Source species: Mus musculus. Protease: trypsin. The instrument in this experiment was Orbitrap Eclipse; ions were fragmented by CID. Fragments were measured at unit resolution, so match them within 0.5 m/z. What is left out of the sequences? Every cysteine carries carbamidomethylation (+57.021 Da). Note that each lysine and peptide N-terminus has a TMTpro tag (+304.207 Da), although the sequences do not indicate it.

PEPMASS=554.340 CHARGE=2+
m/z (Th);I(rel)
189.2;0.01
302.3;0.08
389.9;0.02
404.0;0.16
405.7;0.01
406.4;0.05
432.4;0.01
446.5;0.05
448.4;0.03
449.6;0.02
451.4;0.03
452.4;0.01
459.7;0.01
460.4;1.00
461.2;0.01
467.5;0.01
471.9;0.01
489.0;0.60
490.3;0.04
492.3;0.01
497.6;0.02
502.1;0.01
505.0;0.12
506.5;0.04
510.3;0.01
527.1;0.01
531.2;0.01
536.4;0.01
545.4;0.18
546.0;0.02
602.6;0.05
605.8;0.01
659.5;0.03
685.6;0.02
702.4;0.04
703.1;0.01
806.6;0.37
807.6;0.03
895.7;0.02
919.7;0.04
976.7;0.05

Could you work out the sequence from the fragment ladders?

With a charge of 2+, the precursor at m/z 554.340 amounts to 1106.665 Da as a neutral molecule.

From a start of water plus a proton (19.018), the y ions read from the C-terminal end:
y 302.3: +283.3 = a gap, perhaps P + W
y 506.5: +204.2 = a gap, perhaps F + G, or G + M(+15.99)
y 702.4: +195.9 = a gap, perhaps P + V
Between the last y ion and the whole peptide (MH+): 405.3 = T with the terminal +304.21

b-ion ladder, read starting at the N-terminus, from a single proton (1.007):
b1 406.4: +405.4 = T with the terminal +304.21
b3 602.6: +196.2 = a gap, perhaps P + V
b4 659.5: +56.9 = G
b5 806.6: +147.1 = F
b6 919.7: +113.1 = L/I
b7 976.7: +57.0 = G
Delta mass, final b ion to full peptide (MH+ minus water): 113.0 = L/I

The steps fix T{196.2}GFLGL, where a mass stands for residues that they leave open. I and L are not distinguished.

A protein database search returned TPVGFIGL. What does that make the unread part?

196.2: PV, 196.121 by calculation
Its calculated mass is 1106.666 Da, and the precursor gives 1106.665.

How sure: 0.99
Assigned peaks: 302.3 [y3] | 406.4 [b1] | 506.5 [y5] | 545.4 [precursor-H2O++] | 602.6 [b3] | 659.5 [b4] | 702.4 [y7] | 806.6 [b5] | 807.6 [b5 13C] | 919.7 [b6] | 976.7 [b7]